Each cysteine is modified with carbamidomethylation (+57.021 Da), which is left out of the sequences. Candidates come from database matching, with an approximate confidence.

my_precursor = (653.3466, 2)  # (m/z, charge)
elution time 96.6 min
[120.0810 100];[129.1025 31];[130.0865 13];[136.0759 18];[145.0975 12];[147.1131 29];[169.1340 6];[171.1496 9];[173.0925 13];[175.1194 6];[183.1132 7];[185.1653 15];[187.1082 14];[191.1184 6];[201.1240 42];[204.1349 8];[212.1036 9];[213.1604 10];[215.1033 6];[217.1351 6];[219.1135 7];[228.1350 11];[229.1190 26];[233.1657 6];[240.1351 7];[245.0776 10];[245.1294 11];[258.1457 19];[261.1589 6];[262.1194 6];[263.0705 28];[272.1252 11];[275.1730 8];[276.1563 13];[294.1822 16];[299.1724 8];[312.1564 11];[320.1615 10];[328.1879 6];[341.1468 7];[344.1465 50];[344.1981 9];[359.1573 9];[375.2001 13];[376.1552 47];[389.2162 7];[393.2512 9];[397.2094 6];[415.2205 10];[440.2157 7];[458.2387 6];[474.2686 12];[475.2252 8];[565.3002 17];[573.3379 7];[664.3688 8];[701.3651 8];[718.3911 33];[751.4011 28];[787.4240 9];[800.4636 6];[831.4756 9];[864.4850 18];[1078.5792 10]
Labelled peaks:
- y1 +K, 147.1131
- y2 +N, 261.1589
- y3 +N, 375.2001
- y4 +V, 474.2686
- y6 +PF, 718.3911
- y7 +I, 831.4756
- b2 +M(ox)D, 263.0705
- b3 +L, 376.1552
- b4 +V, 475.2252
- y1-H2O, 129.1025
- y1-NH3, 130.0865
- y6-NH3, 701.3651
- b3-CH4SO, 312.1564
- DLV internal, 328.1879
- PFV internal, 344.1981
- PFVN internal, 458.2387
- F immonium, 120.0810
What it could be: {"M(ox)DLVIPFVNNK": "99%"}
Chemical formula: C59H96N14O17S; Theoretical neutral mass: 1304.6799 Da; Intensity explained: 40%; Bonds covered: 8 of 10; Species: Fusobacterium nucleatum; Neutral mass: 1304.679 Da
Likely co-fragmented peptide: VEDVLSVGDVFK, charge 2, m/z 653.85; its peaks: b2 229.1190, y2 294.1822, b3 344.1465, y3 393.2512, y5 565.3002, y6 664.3688, y7 751.4011, y8 864.4850, y10 1078.5792

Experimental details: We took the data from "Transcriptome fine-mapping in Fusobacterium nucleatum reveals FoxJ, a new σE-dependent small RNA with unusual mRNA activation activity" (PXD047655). Organism(s): Fusobacterium nucleatum subsp. nucleatum ATCC 23726. Recorded for this sample: strain: ATCC 23726; material: cells; genome: NZ_CP028109.1. Protein digestion was performed with trypsin. Mass spectrometer Orbitrap Fusion, fragmentation HCD.